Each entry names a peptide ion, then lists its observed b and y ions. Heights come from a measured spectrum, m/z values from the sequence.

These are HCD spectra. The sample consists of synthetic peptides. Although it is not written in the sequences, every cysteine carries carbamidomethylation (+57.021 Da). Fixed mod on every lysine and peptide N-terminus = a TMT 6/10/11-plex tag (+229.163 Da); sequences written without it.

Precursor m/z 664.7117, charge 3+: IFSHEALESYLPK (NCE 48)
237.168	40	y2²⁺
343.254	240	b1
357.710	649	b4²⁺
376.276	390	y1
422.232	889	b5²⁺
457.750	450	b6²⁺
473.328	999	y2
490.323	340	b2
514.292	20	b7²⁺
577.355	939	b3
578.814	10	b8²⁺
586.413	70	y3
714.414	160	b4
749.476	10	y4
836.508	20	y5
843.456	90	b5
914.493	40	b6

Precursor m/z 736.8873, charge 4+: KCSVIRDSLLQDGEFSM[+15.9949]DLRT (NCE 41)
276.167	70	y2
294.218	60	b1²⁺
374.233	30	b2²⁺
389.251	999	y3
417.749	40	b3²⁺
439.929	130	b7³⁺
467.283	90	b4²⁺
468.939	70	b8³⁺
504.278	130	y4
506.634	110	b9³⁺
523.825	80	b5²⁺
544.329	110	b10³⁺
587.015	190	b11³⁺
587.428	30	b1
601.876	50	b6²⁺
625.357	390	b12³⁺
644.364	230	b13³⁺
659.389	120	b7²⁺
687.379	200	b14³⁺
702.905	130	b8²⁺
738.345	70	y6
759.447	230	b9²⁺
815.989	150	b10²⁺
880.019	80	b11²⁺
885.413	30	y7
937.532	200	b12²⁺
966.043	60	b13²⁺
1030.564	130	b14²⁺

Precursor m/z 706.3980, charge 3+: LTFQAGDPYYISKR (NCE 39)
175.119	90	y1
343.254	110	b1
366.750	20	y4²⁺
444.302	120	b2
448.282	20	y5²⁺
529.813	30	y6²⁺
578.340	999	y7²⁺
619.409	40	y3
699.883	20	y10²⁺
719.429	100	b4
732.493	20	y4
763.912	10	y11²⁺
790.466	30	b5
837.446	10	y12²⁺
847.488	30	b6
887.970	20	y13²⁺
895.556	40	y5
962.514	300	b7
1058.620	20	y6
1155.672	50	y7

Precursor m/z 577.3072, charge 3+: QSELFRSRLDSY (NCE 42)
120.081	350	immonium F
182.081	280	y1
269.113	100	y2
358.229	270	b1
445.261	450	b2
495.782	90	b6²⁺
539.298	50	b7²⁺
574.303	999	b3
578.809	90	y9²⁺
617.349	90	b8²⁺
653.325	140	y5
673.891	40	b9²⁺
687.387	400	b4
731.404	30	b10²⁺
740.357	190	y6
834.456	110	b5
990.557	20	b6

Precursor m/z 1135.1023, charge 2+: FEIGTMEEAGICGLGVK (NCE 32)
376.276	919	y1
377.239	320	b1
475.344	180	y2
506.281	999	b2
532.366	759	y3
619.365	569	b3
645.450	120	y4
676.387	310	b4
702.471	370	y5
777.434	330	b5
862.502	529	y6
908.475	270	b6
975.586	90	y7
1032.607	340	y8
1037.517	290	b7
1103.644	300	y9
1166.560	320	b8
1232.687	170	y10
1237.597	250	b9
1294.619	130	b10
1361.730	120	y11
1407.703	140	b11
1492.770	70	y12
1650.839	130	y14

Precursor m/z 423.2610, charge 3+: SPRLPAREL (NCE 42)
132.102	130	y1
261.145	20	y2
285.682	689	b3²⁺
293.171	70	y5²⁺
317.202	999	b1
342.224	240	b4²⁺
390.750	50	b5²⁺
417.246	80	y3
426.269	180	b6²⁺
427.764	20	y7²⁺
476.290	90	y8²⁺
488.283	170	y4
570.356	20	b3
585.336	699	y5
698.420	120	y6
851.530	10	b6

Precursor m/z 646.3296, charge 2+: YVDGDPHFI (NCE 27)
279.170	40	y2
393.234	10	b1
416.229	50	y3
492.302	10	b2
507.248	380	b7²⁺
513.282	589	y4
580.782	150	b8²⁺
607.329	70	b3
685.330	10	y6
779.377	999	b5
876.430	60	b6
1013.489	30	b7

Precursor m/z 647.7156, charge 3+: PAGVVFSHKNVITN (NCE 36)
133.061	161	y1
234.108	258	y2
347.193	32	y3
455.282	322	b3
512.792	161	b8²⁺
527.814	32	y7²⁺
554.350	934	b4
653.418	999	b5
691.421	193	b9²⁺
748.443	226	b10²⁺
797.977	193	b11²⁺
800.487	290	b6
854.519	64	b12²⁺
887.519	322	b7
917.562	97	y6
1141.653	32	y8

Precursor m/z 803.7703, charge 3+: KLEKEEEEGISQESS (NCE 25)
106.050	178	y1
193.082	820	y2
294.218	89	b1²⁺
322.124	357	y3
350.760	71	b2²⁺
415.281	178	b3²⁺
450.183	214	y4
537.215	428	y5
587.428	54	b1
658.431	178	b5²⁺
707.321	89	y7
722.953	214	b6²⁺
787.474	285	b7²⁺
851.995	375	b8²⁺
880.506	482	b9²⁺
937.048	999	b10²⁺
980.564	375	b11²⁺
1044.593	250	b12²⁺
1109.115	143	b13²⁺

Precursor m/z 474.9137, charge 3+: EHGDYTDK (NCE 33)
248.639	190	b2²⁺
277.150	90	b3²⁺
296.679	30	y3²⁺
334.664	999	b4²⁺
359.213	80	b1
376.276	320	y1
416.195	140	b5²⁺
466.719	30	b6²⁺
491.303	450	y2
496.272	110	b2
524.233	50	b7²⁺
553.293	30	b3
592.350	380	y3
668.320	250	b4
755.414	100	y4
831.383	40	b5
870.441	40	y5
927.462	20	y6

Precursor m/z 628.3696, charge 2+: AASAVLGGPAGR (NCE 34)
175.119	350	y1
232.140	60	y2
301.207	599	b1
372.244	440	b2
457.252	80	y5
459.276	250	b3
514.273	250	y6
530.314	500	b4
627.357	290	y7
629.382	999	b5
726.426	250	y8
742.466	500	b6
797.463	210	y9
799.488	320	b7
856.509	619	b8
884.495	420	y10
955.532	579	y11
1024.599	120	b10
1081.620	110	b11

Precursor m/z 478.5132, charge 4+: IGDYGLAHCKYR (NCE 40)
175.119	120	y1
331.515	80	y5³⁺
338.182	20	y2
343.254	100	b1
348.224	30	y3²⁺
355.194	20	y6³⁺
400.276	140	b2
428.239	220	y4²⁺
496.768	240	y5²⁺
515.303	999	b3
532.287	330	y6²⁺
588.829	90	y7²⁺
617.340	150	y8²⁺
678.366	120	b4
695.440	10	y3
698.872	20	y9²⁺
735.387	370	b5
848.472	50	b6
855.471	50	y4
919.509	20	b7
992.530	10	y5